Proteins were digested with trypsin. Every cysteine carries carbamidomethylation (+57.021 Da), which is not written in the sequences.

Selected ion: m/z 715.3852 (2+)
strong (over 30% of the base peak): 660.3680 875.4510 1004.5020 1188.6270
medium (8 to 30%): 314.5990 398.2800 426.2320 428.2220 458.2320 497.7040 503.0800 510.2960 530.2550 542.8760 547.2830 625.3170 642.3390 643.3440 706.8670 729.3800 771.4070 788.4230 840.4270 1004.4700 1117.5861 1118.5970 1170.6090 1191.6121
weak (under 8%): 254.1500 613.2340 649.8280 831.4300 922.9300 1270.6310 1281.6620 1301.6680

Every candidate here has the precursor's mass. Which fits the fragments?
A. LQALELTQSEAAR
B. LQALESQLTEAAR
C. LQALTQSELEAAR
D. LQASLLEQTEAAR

Answer: B
b and y ion matches: 4 for A, 8 for B, 3 for C and 3 for D.

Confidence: confident
Peaks accounted for: 1004.5020 -> y9, 1188.6270 -> y11, 875.4510 -> y8, 660.3680 -> y6, 788.4230 -> y7, 547.2830 -> y5, 1117.5861 -> y10, 530.2550 -> y5-NH3, 625.3170 -> b6-NH3, 706.8670 -> precursor-NH3++, 1170.6090 -> y11-H2O, 771.4070 -> y7-NH3, 643.3440 -> y6-NH3, 642.3390 -> b6, 428.2220 -> y4-H2O, 649.8280 -> y12-H2O++